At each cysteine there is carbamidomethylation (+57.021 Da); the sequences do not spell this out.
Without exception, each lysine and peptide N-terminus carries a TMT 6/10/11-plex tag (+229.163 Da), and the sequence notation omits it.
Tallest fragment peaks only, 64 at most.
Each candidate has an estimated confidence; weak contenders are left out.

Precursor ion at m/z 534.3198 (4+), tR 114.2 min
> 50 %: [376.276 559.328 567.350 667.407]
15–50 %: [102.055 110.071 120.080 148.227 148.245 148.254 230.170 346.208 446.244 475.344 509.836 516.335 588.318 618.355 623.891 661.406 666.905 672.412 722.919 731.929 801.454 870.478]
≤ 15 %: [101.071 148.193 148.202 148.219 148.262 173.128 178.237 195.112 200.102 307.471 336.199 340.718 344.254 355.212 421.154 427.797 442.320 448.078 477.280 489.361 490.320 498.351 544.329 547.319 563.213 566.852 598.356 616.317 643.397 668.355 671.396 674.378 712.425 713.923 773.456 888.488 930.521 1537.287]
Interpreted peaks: 376.276 is y1; 475.344 is y2; 661.406 is y4; 509.836 is y5²⁺; 567.350 is y6²⁺; 623.891 is y7²⁺; 667.407 is y8²⁺; 731.929 is y9²⁺; 446.244 is b2; 559.328 is b3; 672.412 is b4; 801.454 is b5; 888.488 is b6; 643.397 is y4-H2O; 722.919 is y9-H2O²⁺; 870.478 is b6-H2O; 773.456 is a5; 544.329 is internal-KDA; 588.318 is internal-DKD; 102.055 is imm(E); 230.170 is cleaved tag
Best candidate: SELLESLDKDAVK (99%)
PTMs: only the fixed ones; Theoretical neutral mass: 2133.2501 Da; Bond coverage: 10 of 12; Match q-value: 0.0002; From protein: Pregnancy zone protein-like (PZP, A0ABI7YCX2); Protein's organism: Felis catus; Precursor neutral mass: 2133.250 Da

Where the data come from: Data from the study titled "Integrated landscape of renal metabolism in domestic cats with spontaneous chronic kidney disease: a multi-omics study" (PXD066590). Sample from Felis catus. The study profiles metabolic reprogramming in the kidneys of domestic cats with spontaneous chronic kidney disease, comparing healthy controls, early-stage (IRIS 1/2) and late-stage (IRIS 3/4) CKD. Renal cortex and medulla proteomes were measured with TMT 6-plex multiplexing, with pooled reference channels in every set, alongside serum metabolomics and tissue RNA-seq. Sample details: material: kidney medulla. The digesting enzyme was trypsin. Spectra from Orbitrap Fusion Lumos.